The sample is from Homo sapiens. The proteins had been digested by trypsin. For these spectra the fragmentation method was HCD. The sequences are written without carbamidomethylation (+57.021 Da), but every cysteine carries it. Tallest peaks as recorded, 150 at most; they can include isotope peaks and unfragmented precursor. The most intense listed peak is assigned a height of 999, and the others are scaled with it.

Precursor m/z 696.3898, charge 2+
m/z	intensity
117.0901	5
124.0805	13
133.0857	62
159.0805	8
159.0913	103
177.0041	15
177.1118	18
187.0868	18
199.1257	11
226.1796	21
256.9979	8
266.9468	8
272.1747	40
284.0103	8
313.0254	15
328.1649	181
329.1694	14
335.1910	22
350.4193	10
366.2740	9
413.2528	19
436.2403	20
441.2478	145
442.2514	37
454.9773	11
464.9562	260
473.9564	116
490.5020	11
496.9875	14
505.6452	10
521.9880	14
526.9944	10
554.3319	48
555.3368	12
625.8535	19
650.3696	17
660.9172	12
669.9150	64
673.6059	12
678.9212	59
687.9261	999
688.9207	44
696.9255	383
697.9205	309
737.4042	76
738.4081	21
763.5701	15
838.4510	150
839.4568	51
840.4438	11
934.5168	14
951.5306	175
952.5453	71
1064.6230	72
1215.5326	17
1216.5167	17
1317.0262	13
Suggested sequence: [+42.0106]-VWILTSTLTTSK (prob. 99%)
Precursor mass error: -4.1 ppm | Share of listed intensity explained: 30% | Protein: C-Jun-amino-terminal kinase-interacting protein 3 (MAPK8IP3, Q9UPT6) | Protein positions: 773-784 | Neutral mass: 1390.765 Da | Order not fixed by the main ion series: T7-L8, T10-K12
Ions assigned:
335.19 y3+
436.24 y4+
650.37 y6+
737.40 y7+
838.45 y8+
951.53 y9+
1064.62 y10+
625.85 y11++
328.16 b2+
441.25 b3+
554.33 b4+
934.52 y9-NH3+
413.25 a3+
159.09 W immonium
329.17 b2+ iso1
442.25 b3+ iso1
555.34 b4+ iso1
738.41 y7+ iso1
839.46 y8+ iso1